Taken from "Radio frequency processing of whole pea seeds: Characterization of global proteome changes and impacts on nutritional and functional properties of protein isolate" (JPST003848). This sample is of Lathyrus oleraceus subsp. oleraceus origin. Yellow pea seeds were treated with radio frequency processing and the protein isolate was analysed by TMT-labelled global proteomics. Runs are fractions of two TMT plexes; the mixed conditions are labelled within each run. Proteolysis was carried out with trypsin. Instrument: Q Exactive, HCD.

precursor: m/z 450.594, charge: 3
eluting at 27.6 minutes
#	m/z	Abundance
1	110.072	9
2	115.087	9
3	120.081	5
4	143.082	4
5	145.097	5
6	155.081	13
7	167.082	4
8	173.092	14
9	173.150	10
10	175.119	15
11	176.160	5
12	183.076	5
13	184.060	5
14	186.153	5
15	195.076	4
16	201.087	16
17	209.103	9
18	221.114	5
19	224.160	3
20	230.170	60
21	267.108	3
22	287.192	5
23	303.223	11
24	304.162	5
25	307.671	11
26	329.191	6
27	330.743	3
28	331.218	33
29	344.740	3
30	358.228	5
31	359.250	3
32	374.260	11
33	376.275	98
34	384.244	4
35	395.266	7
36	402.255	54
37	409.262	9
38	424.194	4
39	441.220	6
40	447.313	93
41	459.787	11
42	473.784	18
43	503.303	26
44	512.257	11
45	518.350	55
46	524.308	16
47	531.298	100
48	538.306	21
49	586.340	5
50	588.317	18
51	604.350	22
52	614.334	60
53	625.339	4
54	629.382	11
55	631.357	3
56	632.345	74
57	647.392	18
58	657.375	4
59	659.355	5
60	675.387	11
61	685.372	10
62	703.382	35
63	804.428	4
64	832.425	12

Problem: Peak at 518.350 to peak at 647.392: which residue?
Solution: Gap 129.042: glutamate (E), residue mass 129.043.

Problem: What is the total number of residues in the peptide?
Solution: Length: 9 residues.

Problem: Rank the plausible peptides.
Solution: (+229.16)-TAETAEAAK(+229.16) [very strong, 99%]

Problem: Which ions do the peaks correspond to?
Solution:
b3: 531.298
y1: 376.275
y2: 447.313
b4: 632.345
whole tag: 230.170
b4-H2O: 614.334
y3: 518.350
b2: 402.255
b5: 703.382
b1: 331.218
a3: 503.303
a4: 604.350
y4: 647.392
internal-AE: 201.087
internal-TA: 173.092
internal-TA-H2O: 155.081
b6: 832.425
a1: 303.223
a2: 374.260
p 2+: 675.387
y4-H2O: 629.382
b5-H2O: 685.372
internal-AA-CO: 115.087
internal-TA-CO: 145.097
internal-AE-H2O: 183.076
a6: 804.428
internal-AA: 143.082
b2-H2O: 384.244
y1-NH3: 359.250
y2 2+: 224.160

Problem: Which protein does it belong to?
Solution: Late embryogenesis abundant protein ECP63-like domain-containing protein (KIW84_062107, A0A9D5A5D8, Pisum sativum), residues 270 to 278.